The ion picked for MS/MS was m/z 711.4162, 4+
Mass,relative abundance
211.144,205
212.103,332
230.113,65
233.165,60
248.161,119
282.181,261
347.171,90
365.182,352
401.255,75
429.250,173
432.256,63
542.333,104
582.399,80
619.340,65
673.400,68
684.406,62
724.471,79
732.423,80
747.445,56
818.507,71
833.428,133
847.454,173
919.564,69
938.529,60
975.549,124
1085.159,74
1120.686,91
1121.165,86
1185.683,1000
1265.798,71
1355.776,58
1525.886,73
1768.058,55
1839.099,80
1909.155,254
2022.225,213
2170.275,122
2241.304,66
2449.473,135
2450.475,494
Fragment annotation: int. PL at 211.144 | b3-H2O at 212.103 | b3 at 230.113 | y2 at 248.161 | int. PLA at 282.181 | int. PLAF at 429.250 | int. PLAFI at 542.333 | y6 at 619.340 | y7 at 732.423 | y22+++ at 747.445 | y8 at 847.454 | y18++ at 919.564 | y9 at 975.549 | y21++ at 1085.159 | y22++ at 1120.686 | y11 at 1185.683 | y13 at 1355.776 | y15 at 1525.886 | y19 at 1909.155 | y20 at 2022.225 | y24 at 2450.475
Leading candidate: ATGYPLAFIAAKLGLGIPLKDIANSVTK
Conf.: confident, 99%
Theoretical neutral mass: 2841.6368 Da
Bond coverage: 15 of 27
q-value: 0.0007
Neutral mass: 2841.636 Da
Order not fixed by the main ion series: A1-G3, P5-L6, A11-L13, G14-L15, G16-I17, P18-L19, A23-V26, T27-K28

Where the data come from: The sample analysed here came from Verticillium dahliae JR2. Mycelia grown 2 days in simulated xylem medium in light; GFP-trap pull-down; chloroform-methanol extraction; trypsin digestion with RapiGest; StageTip cleanup; LC-MS/MS on Q Exactive HF (HCD); MaxQuant/Perseus label-free analysis. Experimental condition: strain: JR2; material: mycelium; medium: simulated xylem medium; time: 2 days; extract: GFP pull-down eluate. Protein digestion was performed with trypsin. MS used: Q Exactive HF. Peaks come from MaxQuant's processed lists, in which most multiply charged fragments are given as 1+.